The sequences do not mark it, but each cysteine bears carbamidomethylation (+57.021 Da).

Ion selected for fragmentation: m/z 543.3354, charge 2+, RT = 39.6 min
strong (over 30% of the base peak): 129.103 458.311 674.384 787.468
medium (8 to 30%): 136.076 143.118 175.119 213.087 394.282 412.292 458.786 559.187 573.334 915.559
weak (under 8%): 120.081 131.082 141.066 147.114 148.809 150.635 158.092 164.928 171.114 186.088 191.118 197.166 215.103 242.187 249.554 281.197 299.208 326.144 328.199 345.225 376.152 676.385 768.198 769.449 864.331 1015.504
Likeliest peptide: (ac)-KKLTDIGIR [confident]
Chemical formula: C48H88N14O14; Theoretical neutral mass: 1084.6604 Da; Mass error: -3.9 ppm; Matched intensity: 63%; Species: Homo sapiens; Neutral mass: 1084.656 Da; Order not shown by the fragments: G7-I8
Fragment annotation: a1 at 143.118, y1-NH3 at 158.092, b1 at 171.114, y1 at 175.119, internal-KL at 242.187, b2-H2O at 281.197, b2 at 299.208, y3-NH3 at 328.199, y3 at 345.225, b3-H2O at 394.282, b3 at 412.292, y4 at 458.311, y5 at 573.334, y6 at 674.384, y7 at 787.468, y8 at 915.559

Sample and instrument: This sample is of Homo sapiens origin. Precursor fragmentation: HCD.